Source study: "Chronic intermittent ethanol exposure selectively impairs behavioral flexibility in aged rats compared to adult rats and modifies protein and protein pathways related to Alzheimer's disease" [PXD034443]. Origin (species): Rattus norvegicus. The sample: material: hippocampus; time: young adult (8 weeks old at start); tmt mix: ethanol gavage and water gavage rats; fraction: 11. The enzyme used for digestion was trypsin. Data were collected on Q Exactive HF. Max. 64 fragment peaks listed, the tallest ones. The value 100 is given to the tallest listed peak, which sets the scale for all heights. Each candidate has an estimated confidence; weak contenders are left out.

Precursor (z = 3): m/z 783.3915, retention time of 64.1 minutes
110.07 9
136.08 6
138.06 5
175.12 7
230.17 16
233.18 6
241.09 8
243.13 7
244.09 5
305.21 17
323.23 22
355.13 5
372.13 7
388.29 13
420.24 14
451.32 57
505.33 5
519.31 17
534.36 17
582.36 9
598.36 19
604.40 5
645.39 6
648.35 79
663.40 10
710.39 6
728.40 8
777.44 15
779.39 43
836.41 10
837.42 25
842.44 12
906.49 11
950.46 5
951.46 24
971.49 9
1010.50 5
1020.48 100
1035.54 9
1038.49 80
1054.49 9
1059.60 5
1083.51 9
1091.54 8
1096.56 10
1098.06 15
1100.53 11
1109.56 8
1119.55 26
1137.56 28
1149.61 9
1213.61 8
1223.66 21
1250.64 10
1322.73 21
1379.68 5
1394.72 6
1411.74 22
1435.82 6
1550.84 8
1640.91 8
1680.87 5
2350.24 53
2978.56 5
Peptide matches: {"(tmtpro)-DVEMGNSVIEENEM(ox)K(tmtpro)": "99%"}
Theoretical neutral mass: 2347.1533 Da
Explained intensity: 31%
Bonds covered: 8 of 14
Protein: Excitatory amino acid transporter 1 (Slc1a3, P24942)
Protein's organism: Rattus norvegicus
Neutral mass: 2347.153 Da
Peak labels:
110.07 9 unassigned
136.08 6 unassigned
138.06 5 unassigned
175.12 7 unassigned
230.17 16 unassigned
233.18 6 unassigned
241.09 8 unassigned
243.13 7 unassigned
244.09 5 unassigned
305.21 17 whole tag
323.23 22 unassigned
355.13 5 unassigned
372.13 7 unassigned
388.29 13 unassigned
420.24 14 b1
451.32 57 y1
505.33 5 unassigned
519.31 17 b2
534.36 17 y2-64
582.36 9 unassigned
598.36 19 y2
604.40 5 unassigned
645.39 6 unassigned
648.35 79 b3
663.40 10 y3-64
710.39 6 unassigned
728.40 8 unassigned
777.44 15 y4-64
779.39 43 b4
836.41 10 b5
837.42 25 unassigned
842.44 12 unassigned
906.49 11 y5-64
950.46 5 b6
951.46 24 unassigned
971.49 9 unassigned
1010.50 5 unassigned
1020.48 100 unassigned
1035.54 9 y6-64
1038.49 80 unassigned
1054.49 9 unassigned
1059.60 5 unassigned
1083.51 9 unassigned
1091.54 8 unassigned
1096.56 10 unassigned
1098.06 15 unassigned
1100.53 11 unassigned
1109.56 8 unassigned
1119.55 26 unassigned
1137.56 28 unassigned
1149.61 9 unassigned
1213.61 8 unassigned
1223.66 21 unassigned
1250.64 10 unassigned
1322.73 21 unassigned
1379.68 5 unassigned
1394.72 6 unassigned
1411.74 22 unassigned
1435.82 6 unassigned
1550.84 8 unassigned
1640.91 8 unassigned
1680.87 5 unassigned
2350.24 53 unassigned
2978.56 5 unassigned